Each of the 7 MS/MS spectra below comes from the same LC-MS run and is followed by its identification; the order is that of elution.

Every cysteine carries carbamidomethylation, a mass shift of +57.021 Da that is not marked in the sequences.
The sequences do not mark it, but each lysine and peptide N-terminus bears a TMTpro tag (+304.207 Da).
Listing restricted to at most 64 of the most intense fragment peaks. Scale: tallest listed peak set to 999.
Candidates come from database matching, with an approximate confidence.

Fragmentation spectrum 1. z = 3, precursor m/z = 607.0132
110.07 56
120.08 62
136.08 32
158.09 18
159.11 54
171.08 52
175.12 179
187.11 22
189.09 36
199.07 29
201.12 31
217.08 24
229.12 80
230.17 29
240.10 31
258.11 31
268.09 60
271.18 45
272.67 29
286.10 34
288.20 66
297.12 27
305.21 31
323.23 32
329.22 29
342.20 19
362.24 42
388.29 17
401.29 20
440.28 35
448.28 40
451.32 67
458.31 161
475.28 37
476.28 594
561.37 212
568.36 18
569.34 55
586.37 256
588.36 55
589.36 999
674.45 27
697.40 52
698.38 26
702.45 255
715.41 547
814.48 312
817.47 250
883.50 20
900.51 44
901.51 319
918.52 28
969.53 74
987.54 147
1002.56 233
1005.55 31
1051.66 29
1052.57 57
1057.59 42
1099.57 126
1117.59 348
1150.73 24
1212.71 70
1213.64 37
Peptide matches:
  GNLLDTSVEQGLIR - very high
PTMs: only the fixed ones
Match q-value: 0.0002
Protein match: BBSome complex member BBS2 (Bbs2, Q99MH9)
Precursor neutral mass: 1818.018 Da
Peak labels:
110.07 56 ?
120.08 62 ?
136.08 32 ?
158.09 18 y1-NH3
159.11 54 int. SV-CO
171.08 52 int. TS-H2O
175.12 179 y1
187.11 22 int. SV
189.09 36 int. TS
199.07 29 int. DT-H2O
201.12 31 int. LD-CO
217.08 24 int. DT
229.12 80 int. LD
230.17 29 ?
240.10 31 int. EQ-H2O
258.11 31 int. EQ
268.09 60 ?
271.18 45 y2-NH3
272.67 29 ?
286.10 34 ?
288.20 66 y2
297.12 27 ?
305.21 31 cleaved tag
323.23 32 ?
329.22 29 ?
342.20 19 int. LLD
362.24 42 b1
388.29 17 ?
401.29 20 y3
440.28 35 ?
448.28 40 a2
451.32 67 ?
458.31 161 y4
475.28 37 ?
476.28 594 b2
561.37 212 a3
568.36 18 ?
569.34 55 y5-NH3
586.37 256 y5
588.36 55 ?
589.36 999 b3
674.45 27 a4
697.40 52 y6-H2O
698.38 26 y6-NH3
702.45 255 b4
715.41 547 y6
814.48 312 y7
817.47 250 b5
883.50 20 y8-H2O
900.51 44 b6-H2O
901.51 319 y8
918.52 28 b6
969.53 74 ?
987.54 147 b7-H2O
1002.56 233 y9
1005.55 31 b7
1051.66 29 ?
1052.57 57 ?
1057.59 42 ?
1099.57 126 y10-H2O
1117.59 348 y10
1150.73 24 ?
1212.71 70 ?
1213.64 37 y11-NH3

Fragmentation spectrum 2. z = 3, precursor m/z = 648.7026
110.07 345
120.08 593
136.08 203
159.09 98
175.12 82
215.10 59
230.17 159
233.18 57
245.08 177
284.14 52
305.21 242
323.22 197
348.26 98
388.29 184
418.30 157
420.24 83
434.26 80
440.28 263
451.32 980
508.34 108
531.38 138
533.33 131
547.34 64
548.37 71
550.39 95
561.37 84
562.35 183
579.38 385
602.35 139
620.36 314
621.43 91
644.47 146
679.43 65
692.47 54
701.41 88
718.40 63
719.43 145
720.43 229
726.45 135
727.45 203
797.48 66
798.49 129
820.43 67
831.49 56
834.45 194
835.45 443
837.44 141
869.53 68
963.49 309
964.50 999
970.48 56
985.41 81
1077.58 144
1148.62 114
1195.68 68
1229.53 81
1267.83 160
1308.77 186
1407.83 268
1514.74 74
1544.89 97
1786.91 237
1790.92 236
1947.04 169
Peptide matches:
  DLSVDELAAFQK - very high
PTMs: only the fixed ones
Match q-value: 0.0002
Protein match: Large ribosomal subunit protein uL11m (Mrpl11, Q5XIE3)
Precursor neutral mass: 1943.086 Da
Peak labels:
110.07 345 ?
120.08 593 F immonium
136.08 203 ?
159.09 98 ?
175.12 82 ?
215.10 59 ?
230.17 159 ?
233.18 57 ?
245.08 177 ?
284.14 52 ?
305.21 242 cleaved tag
323.22 197 ?
348.26 98 ?
388.29 184 ?
418.30 157 ?
420.24 83 b1
434.26 80 ?
440.28 263 ?
451.32 980 y1
508.34 108 ?
531.38 138 ?
533.33 131 b2
547.34 64 ?
548.37 71 ?
550.39 95 ?
561.37 84 y2-H2O
562.35 183 y2-NH3
579.38 385 y2
602.35 139 b3-H2O
620.36 314 b3
621.43 91 ?
644.47 146 ?
679.43 65 ?
692.47 54 ?
701.41 88 b4-H2O
718.40 63 ?
719.43 145 b4
720.43 229 ?
726.45 135 y3
727.45 203 ?
797.48 66 y4
798.49 129 ?
820.43 67 ?
831.49 56 ?
834.45 194 b5
835.45 443 ?
837.44 141 ?
869.53 68 ?
963.49 309 b6
964.50 999 ?
970.48 56 ?
985.41 81 ?
1077.58 144 ?
1148.62 114 ?
1195.68 68 ?
1229.53 81 ?
1267.83 160 ?
1308.77 186 ?
1407.83 268 ?
1514.74 74 ?
1544.89 97 ?
1786.91 237 ?
1790.92 236 ?
1947.04 169 ?

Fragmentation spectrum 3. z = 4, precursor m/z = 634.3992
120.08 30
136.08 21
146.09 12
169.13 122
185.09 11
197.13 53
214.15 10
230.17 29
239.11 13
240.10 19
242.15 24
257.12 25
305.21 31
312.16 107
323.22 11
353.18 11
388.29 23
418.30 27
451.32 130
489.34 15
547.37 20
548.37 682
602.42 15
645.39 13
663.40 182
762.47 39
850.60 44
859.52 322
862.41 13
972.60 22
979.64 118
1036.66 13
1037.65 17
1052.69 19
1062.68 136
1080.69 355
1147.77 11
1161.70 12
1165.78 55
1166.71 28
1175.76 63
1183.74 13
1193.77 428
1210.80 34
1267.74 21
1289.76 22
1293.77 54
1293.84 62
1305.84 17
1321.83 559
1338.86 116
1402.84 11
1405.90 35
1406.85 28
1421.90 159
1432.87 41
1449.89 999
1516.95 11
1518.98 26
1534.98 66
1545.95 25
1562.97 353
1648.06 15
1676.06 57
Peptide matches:
  LKETLQQLLPVDPK - very high
PTMs: only the fixed ones
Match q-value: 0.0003
Precursor neutral mass: 2533.568 Da
Peak labels:
120.08 30 ?
136.08 21 ?
146.09 12 ?
169.13 122 int. PV-CO
185.09 11 ?
197.13 53 int. PV
214.15 10 int. LQ-CO
230.17 29 ?
239.11 13 ?
240.10 19 ?
242.15 24 int. LQ
257.12 25 int. QQ
305.21 31 cleaved tag
312.16 107 int. PVD
323.22 11 ?
353.18 11 ?
388.29 23 ?
418.30 27 b1
451.32 130 y1
489.34 15 ?
547.37 20 ?
548.37 682 y2
602.42 15 ?
645.39 13 y3-H2O
663.40 182 y3
762.47 39 y4
850.60 44 b2
859.52 322 y5
862.41 13 ?
972.60 22 y6
979.64 118 b3
1036.66 13 ?
1037.65 17 ?
1052.69 19 a4
1062.68 136 b4-H2O
1080.69 355 b4
1147.77 11 ?
1161.70 12 ?
1165.78 55 a5
1166.71 28 ?
1175.76 63 b5-H2O
1183.74 13 ?
1193.77 428 b5
1210.80 34 ?
1267.74 21 ?
1289.76 22 ?
1293.77 54 ?
1293.84 62 a6
1305.84 17 ?
1321.83 559 b6
1338.86 116 ?
1402.84 11 ?
1405.90 35 ?
1406.85 28 ?
1421.90 159 a7
1432.87 41 b7-NH3
1449.89 999 b7
1516.95 11 ?
1518.98 26 ?
1534.98 66 a8
1545.95 25 b8-NH3
1562.97 353 b8
1648.06 15 a9
1676.06 57 b9

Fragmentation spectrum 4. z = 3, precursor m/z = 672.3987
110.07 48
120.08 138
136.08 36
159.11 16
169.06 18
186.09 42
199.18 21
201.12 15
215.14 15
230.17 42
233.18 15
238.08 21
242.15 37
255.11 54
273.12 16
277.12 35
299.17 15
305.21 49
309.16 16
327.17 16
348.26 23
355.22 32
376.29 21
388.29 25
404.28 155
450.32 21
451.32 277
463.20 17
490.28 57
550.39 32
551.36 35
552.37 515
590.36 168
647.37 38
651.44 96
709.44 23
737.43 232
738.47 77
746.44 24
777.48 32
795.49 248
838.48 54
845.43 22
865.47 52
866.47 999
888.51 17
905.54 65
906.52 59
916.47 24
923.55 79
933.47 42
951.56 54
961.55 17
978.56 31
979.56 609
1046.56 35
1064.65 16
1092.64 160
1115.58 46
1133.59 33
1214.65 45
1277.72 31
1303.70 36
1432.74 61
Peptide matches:
  VWFELIQGSVTK - very high
PTMs: only the fixed ones
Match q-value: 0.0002
Precursor neutral mass: 2014.174 Da
Peak labels:
110.07 48 ?
120.08 138 F immonium
136.08 36 ?
159.11 16 ?
169.06 18 ?
186.09 42 int. QG
199.18 21 ?
201.12 15 int. VT
215.14 15 ?
230.17 42 ?
233.18 15 ?
238.08 21 ?
242.15 37 int. IQ
255.11 54 int. QGS-H2O
273.12 16 int. QGS
277.12 35 int. FE
299.17 15 int. IQG
305.21 49 cleaved tag
309.16 16 ?
327.17 16 ?
348.26 23 ?
355.22 32 ?
376.29 21 a1
388.29 25 ?
404.28 155 b1
450.32 21 ?
451.32 277 y1
463.20 17 int. WFE
490.28 57 ?
550.39 32 ?
551.36 35 ?
552.37 515 y2
590.36 168 b2
647.37 38 ?
651.44 96 y3
709.44 23 a3
737.43 232 b3
738.47 77 y4
746.44 24 ?
777.48 32 y5-H2O
795.49 248 y5
838.48 54 a4
845.43 22 ?
865.47 52 ?
866.47 999 b4
888.51 17 ?
905.54 65 y6-H2O
906.52 59 y6-NH3
916.47 24 ?
923.55 79 y6
933.47 42 ?
951.56 54 a5
961.55 17 b5-H2O
978.56 31 ?
979.56 609 b5
1046.56 35 ?
1064.65 16 a6
1092.64 160 b6
1115.58 46 ?
1133.59 33 ?
1214.65 45 ?
1277.72 31 b8
1303.70 36 ?
1432.74 61 ?

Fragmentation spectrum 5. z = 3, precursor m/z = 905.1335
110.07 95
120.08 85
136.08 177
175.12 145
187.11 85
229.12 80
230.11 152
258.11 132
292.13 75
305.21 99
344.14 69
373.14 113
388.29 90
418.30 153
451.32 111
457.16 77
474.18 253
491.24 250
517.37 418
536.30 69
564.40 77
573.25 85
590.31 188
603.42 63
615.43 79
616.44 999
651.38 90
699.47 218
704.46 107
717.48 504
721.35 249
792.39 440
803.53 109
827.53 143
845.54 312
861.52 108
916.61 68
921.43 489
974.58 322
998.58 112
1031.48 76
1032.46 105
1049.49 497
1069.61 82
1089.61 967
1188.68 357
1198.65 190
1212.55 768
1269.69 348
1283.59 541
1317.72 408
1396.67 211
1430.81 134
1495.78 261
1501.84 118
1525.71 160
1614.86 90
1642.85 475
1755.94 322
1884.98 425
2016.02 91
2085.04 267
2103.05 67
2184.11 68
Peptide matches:
  LVVTQEDVELAYQEAMVNMAR - very high
PTMs: only the fixed ones
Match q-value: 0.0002
Protein match: Selenide, water dikinase 1 (Sephs1, A6JLZ9)
Precursor neutral mass: 2712.379 Da
Peak labels:
110.07 95 ?
120.08 85 ?
136.08 177 Y immonium
175.12 145 y1
187.11 85 ?
229.12 80 int. VE
230.11 152 int. TQ
258.11 132 int. QE
292.13 75 int. YQ
305.21 99 cleaved tag
344.14 69 int. EDV
373.14 113 int. QED
388.29 90 ?
418.30 153 b1
451.32 111 ?
457.16 77 ?
474.18 253 int. TQED
491.24 250 y4
517.37 418 b2
536.30 69 ?
564.40 77 ?
573.25 85 ?
590.31 188 y5
603.42 63 ?
615.43 79 ?
616.44 999 b3
651.38 90 ?
699.47 218 b4-H2O
704.46 107 ?
717.48 504 b4
721.35 249 y6
792.39 440 y7
803.53 109 ?
827.53 143 b5-H2O
845.54 312 b5
861.52 108 ?
916.61 68 ?
921.43 489 y8
974.58 322 b6
998.58 112 ?
1031.48 76 y9-H2O
1032.46 105 y9-NH3
1049.49 497 y9
1069.61 82 ?
1089.61 967 b7
1188.68 357 b8
1198.65 190 ?
1212.55 768 y10
1269.69 348 ?
1283.59 541 y11
1317.72 408 b9
1396.67 211 y12
1430.81 134 b10
1495.78 261 ?
1501.84 118 b11
1525.71 160 y13
1614.86 90 ?
1642.85 475 ?
1755.94 322 ?
1884.98 425 ?
2016.02 91 ?
2085.04 267 ?
2103.05 67 ?
2184.11 68 ?

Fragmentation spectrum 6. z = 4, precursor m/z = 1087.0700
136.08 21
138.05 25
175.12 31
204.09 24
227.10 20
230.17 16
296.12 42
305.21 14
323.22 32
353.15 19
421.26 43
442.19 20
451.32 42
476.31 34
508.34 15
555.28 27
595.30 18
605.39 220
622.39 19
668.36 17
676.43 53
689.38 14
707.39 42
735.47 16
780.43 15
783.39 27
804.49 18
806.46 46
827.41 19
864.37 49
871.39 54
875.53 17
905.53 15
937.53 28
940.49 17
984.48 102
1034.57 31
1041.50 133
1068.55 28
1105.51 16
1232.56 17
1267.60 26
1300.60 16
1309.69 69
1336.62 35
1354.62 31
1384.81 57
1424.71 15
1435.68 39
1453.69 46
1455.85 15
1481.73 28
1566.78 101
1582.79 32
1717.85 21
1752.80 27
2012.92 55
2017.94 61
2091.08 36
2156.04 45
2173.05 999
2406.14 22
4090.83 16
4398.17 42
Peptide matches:
  FCSGDLGPESVLPDTQLLDPMLAEAPTTPLAQAPGK - high
PTMs: only the fixed ones
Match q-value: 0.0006
Protein match: Long-chain fatty acid transport protein 1 (Slc27a1, P97849)
Precursor neutral mass: 4344.251 Da
Peak labels:
136.08 21 ?
138.05 25 ?
175.12 31 ?
204.09 24 ?
227.10 20 ?
230.17 16 ?
296.12 42 ?
305.21 14 cleaved tag
323.22 32 ?
353.15 19 ?
421.26 43 ?
442.19 20 int. PDTQ
451.32 42 y1
476.31 34 ?
508.34 15 y2
555.28 27 int. PDTQL
595.30 18 ?
605.39 220 y3
622.39 19 ?
668.36 17 int. PDTQLL
676.43 53 y4
689.38 14 ?
707.39 42 ?
735.47 16 ?
780.43 15 ?
783.39 27 ?
804.49 18 y5
806.46 46 ?
827.41 19 ?
864.37 49 ?
871.39 54 b5
875.53 17 y6
905.53 15 ?
937.53 28 ?
940.49 17 ?
984.48 102 b6
1034.57 31 ?
1041.50 133 b7
1068.55 28 ?
1105.51 16 ?
1232.56 17 ?
1267.60 26 b9
1300.60 16 ?
1309.69 69 ?
1336.62 35 b10-H2O
1354.62 31 b10
1384.81 57 y11
1424.71 15 ?
1435.68 39 b11-H2O
1453.69 46 b11
1455.85 15 y12
1481.73 28 ?
1566.78 101 b12
1582.79 32 ?
1717.85 21 ?
1752.80 27 ?
2012.92 55 ?
2017.94 61 ?
2091.08 36 ?
2156.04 45 ?
2173.05 999 ?
2406.14 22 ?
4090.83 16 ?
4398.17 42 ?

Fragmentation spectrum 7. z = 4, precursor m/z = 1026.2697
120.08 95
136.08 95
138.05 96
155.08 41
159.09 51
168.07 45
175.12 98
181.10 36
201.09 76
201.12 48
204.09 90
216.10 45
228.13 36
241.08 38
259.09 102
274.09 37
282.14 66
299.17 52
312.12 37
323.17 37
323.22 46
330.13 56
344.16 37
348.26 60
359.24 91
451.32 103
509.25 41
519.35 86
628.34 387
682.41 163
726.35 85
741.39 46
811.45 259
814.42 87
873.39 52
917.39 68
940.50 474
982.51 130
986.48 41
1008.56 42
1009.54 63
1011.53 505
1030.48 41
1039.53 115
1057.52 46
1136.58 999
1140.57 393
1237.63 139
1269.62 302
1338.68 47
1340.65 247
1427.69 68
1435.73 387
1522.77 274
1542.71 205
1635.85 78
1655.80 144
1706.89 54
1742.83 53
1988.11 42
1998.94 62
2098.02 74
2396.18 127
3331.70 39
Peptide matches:
  TLYEEAEEASDISQQVANLAISPTTPGPAWPGDALR - very high
PTMs: only the fixed ones
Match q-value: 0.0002
Protein match: Neurochondrin (Ncdn, O35095)
Precursor neutral mass: 4101.050 Da
Peak labels:
120.08 95 ?
136.08 95 Y immonium
138.05 96 ?
155.08 41 int. PG
159.09 51 W immonium
168.07 45 ?
175.12 98 y1
181.10 36 ?
201.09 76 int. EA
201.12 48 int. IS
204.09 90 ?
216.10 45 int. SQ
228.13 36 int. QV
241.08 38 int. EE-H2O
259.09 102 int. EE
274.09 37 ?
282.14 66 ?
299.17 52 int. QVA
312.12 37 int. EEA-H2O
323.17 37 int. PGPA
323.22 46 ?
330.13 56 int. EEA
344.16 37 int. SQQ
348.26 60 ?
359.24 91 y3
451.32 103 ?
509.25 41 int. PGPAW
519.35 86 b2
628.34 387 y6
682.41 163 b3
726.35 85 ?
741.39 46 ?
811.45 259 b4
814.42 87 y7
873.39 52 ?
917.39 68 ?
940.50 474 b5
982.51 130 y9
986.48 41 ?
1008.56 42 ?
1009.54 63 ?
1011.53 505 b6
1030.48 41 ?
1039.53 115 y10
1057.52 46 ?
1136.58 999 y11
1140.57 393 b7
1237.63 139 y12
1269.62 302 b8
1338.68 47 y13
1340.65 247 b9
1427.69 68 b10
1435.73 387 y14
1522.77 274 y15
1542.71 205 b11
1635.85 78 y16
1655.80 144 b12
1706.89 54 y17
1742.83 53 b13
1988.11 42 ?
1998.94 62 b15
2098.02 74 b16
2396.18 127 b19
3331.70 39 ?

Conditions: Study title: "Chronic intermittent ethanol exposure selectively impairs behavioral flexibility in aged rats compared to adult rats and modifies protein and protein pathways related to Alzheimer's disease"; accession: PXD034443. The sample under study is from Rattus norvegicus. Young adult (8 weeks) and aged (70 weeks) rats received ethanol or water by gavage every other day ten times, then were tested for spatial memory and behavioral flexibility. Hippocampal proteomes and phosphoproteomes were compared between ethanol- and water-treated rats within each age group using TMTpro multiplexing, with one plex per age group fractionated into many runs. Recorded for this sample: material: hippocampus; time: young adult (8 weeks old at start); tmt mix: ethanol gavage and water gavage rats; fraction: 24. Digested with trypsin. The experiment used Q Exactive HF as its mass spectrometer.